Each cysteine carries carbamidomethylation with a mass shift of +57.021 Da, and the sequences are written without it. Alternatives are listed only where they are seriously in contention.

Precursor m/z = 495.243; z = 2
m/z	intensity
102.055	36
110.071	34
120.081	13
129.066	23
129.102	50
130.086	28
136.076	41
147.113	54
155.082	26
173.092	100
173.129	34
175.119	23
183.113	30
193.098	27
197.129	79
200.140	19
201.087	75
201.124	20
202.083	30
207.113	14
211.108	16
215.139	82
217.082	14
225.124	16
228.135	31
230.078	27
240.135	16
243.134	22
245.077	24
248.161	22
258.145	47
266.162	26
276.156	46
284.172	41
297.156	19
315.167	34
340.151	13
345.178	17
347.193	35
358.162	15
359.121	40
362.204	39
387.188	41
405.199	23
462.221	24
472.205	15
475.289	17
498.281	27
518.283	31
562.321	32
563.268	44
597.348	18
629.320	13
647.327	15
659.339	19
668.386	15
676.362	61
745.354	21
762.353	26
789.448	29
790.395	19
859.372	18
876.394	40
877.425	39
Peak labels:
102.055: immonium E
129.102: y1-H2O
130.086: y1-NH3
147.113: y1
200.140: a2
211.108: b2-NH3
228.135: b2
258.145: y2-H2O
276.156: y2
315.167: a3
340.151: internal-DEL-H2O
358.162: internal-DEL
359.121: internal-NDE
387.188: y3-H2O
405.199: y3
472.205: b4
518.283: y4
629.320: y5-H2O
647.327: y5
762.353: y6
859.372: y7-NH3
876.394: y7
Best candidate: INDELEEK
Estimated confidence: near certain, 99%
Competing matches: none found
Formula: C41H68N10O18 | Observed mass: 988.471 Da | Stretches of unproven order: none
Probable second peptide in the scan: ISNLTDAEK/2 at m/z 495.76, with b2 201.124, y3 347.193, y4 462.221, y5 563.268, y7 790.395, y8 877.425

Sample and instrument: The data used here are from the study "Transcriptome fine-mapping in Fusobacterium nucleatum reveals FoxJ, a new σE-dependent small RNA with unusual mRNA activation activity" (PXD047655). Organism(s): Fusobacterium nucleatum subsp. nucleatum ATCC 23726. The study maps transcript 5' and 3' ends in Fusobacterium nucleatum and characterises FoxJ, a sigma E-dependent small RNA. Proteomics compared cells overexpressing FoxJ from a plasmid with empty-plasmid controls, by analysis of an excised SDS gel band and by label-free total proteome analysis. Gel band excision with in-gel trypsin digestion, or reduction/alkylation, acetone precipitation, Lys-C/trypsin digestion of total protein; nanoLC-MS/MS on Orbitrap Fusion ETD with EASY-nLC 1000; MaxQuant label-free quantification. Sample details: strain: ATCC 23726; material: cells; genome: NZ_CP028109.1. The protease used was trypsin. Measured on Orbitrap Fusion (HCD).